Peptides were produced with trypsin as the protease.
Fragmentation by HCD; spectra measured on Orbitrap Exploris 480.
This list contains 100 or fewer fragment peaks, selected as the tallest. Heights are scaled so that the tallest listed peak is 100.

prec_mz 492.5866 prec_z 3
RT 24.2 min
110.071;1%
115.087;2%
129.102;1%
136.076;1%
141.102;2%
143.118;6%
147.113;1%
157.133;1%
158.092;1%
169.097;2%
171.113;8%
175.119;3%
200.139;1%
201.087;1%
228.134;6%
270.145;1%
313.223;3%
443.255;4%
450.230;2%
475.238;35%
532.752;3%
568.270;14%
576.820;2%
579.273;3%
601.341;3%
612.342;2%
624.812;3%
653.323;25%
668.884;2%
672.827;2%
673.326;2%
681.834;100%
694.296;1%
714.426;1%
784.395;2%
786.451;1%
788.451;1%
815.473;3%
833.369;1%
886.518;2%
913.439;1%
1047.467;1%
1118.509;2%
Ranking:
1) IGGIADVRDETSSR | 99%
Mods: none | Elemental formula: C59H102N20O24 | Bond coverage: 10 of 13 | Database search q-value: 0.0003 | Protein match: DNA gyrase subunit A (gyrA, D6BB00) | Residues: 305-318 | Taxon: Streptomyces albidoflavus
Peaks accounted for:
143.118  a2+
158.092  y1-NH3+
171.113  b2+
175.119  y1+
200.139  a3+
228.134  b3+
450.230  y4+
475.238  y8++
532.752  y9++
568.270  y10++
579.273  y5+
624.812  y11++
653.323  y12++
672.827  y13-H2O++
673.326  y13-NH3++
681.834  y13++
694.296  y6+
833.369  y7-NH3+
1047.467  y9-NH3+
1118.509  y10-NH3+